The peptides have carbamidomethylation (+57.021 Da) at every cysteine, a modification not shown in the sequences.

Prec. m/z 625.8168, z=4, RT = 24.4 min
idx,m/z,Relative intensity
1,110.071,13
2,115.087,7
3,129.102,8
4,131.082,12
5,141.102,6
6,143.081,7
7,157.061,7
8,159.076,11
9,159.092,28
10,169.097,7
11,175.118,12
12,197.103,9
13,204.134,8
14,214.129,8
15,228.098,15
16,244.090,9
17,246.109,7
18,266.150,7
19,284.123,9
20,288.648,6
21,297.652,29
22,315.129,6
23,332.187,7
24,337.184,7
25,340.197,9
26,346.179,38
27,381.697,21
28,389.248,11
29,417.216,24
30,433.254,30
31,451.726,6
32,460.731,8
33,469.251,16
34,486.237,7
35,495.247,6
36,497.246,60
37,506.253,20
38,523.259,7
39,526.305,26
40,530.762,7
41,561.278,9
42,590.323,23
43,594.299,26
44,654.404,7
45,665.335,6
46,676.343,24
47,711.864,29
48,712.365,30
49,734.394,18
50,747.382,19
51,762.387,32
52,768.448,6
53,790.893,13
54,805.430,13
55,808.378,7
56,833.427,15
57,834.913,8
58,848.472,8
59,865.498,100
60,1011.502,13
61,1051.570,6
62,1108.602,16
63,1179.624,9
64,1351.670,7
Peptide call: GRPGEPPAASSAAGDAGWPNKHTLR
Confidence in the match: high, 99%
Lower-ranked matches: none
Modifications: none | Precursor error: +0.6 ppm | Matched intensity: 89% | Bond coverage: 19 of 24 | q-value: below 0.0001 | Protein: Extracellular serine/threonine protein kinase FAM20C (FAM20C, Q8IXL6) | Protein positions: 65-89 | Organism: Homo sapiens | Stretches of unproven order: G1-R2, P3-E5, G14-D15, T23-L24
Annotation:
- y1, 175.118
- y3, 389.248
- y4, 526.305
- y5, 654.404
- y6, 768.448
- y7, 865.498
- y7 2+, 433.254
- y8, 1051.570
- y9, 1108.602
- y10, 1179.624
- y10 2+, 590.323
- y12, 1351.670
- y12 2+, 676.343
- y13 2+, 711.864
- y14 2+, 747.382
- y15 2+, 790.893
- b2, 214.129
- b5, 497.246
- b6, 594.299
- b6 2+, 297.652
- b7 2+, 346.179
- b8, 762.387
- b8 2+, 381.697
- b9, 833.427
- b9 2+, 417.216
- b10 2+, 460.731
- y7-NH3, 848.472
- b2-NH3, 197.103
- b6-H2O 2+, 288.648
- b10-H2O 2+, 451.726
- b11-H2O 2+, 495.247
- b12-H2O 2+, 530.762
- a5, 469.251
- a8, 734.394
- a9, 805.430
- int AA-CO, 115.087
- int AS-CO, 131.082
- int PA-CO, 141.102
- int AA, 143.081
- int AS, 159.076
- int PA, 169.097
- int ASS-H2O, 228.098
- int AGD, 244.090
- int ASS, 246.109
- int PPA, 266.150
- int PGE, 284.123
- int AAGD, 315.129
- int PPAA, 337.184
- int PNK, 340.197
- imm(H), 110.071
- imm(W), 159.092
- y13 2+ M+1, 712.365

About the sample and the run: Source species: Homo sapiens. Sample details: strain: HepG2; material: cells; genotype: FLAG-tagged Fam20C overexpression; extract: anti-FLAG immunoprecipitation, in-gel digest. Protein cleavage by trypsin. Fragmentation: HCD; instrument: Q Exactive.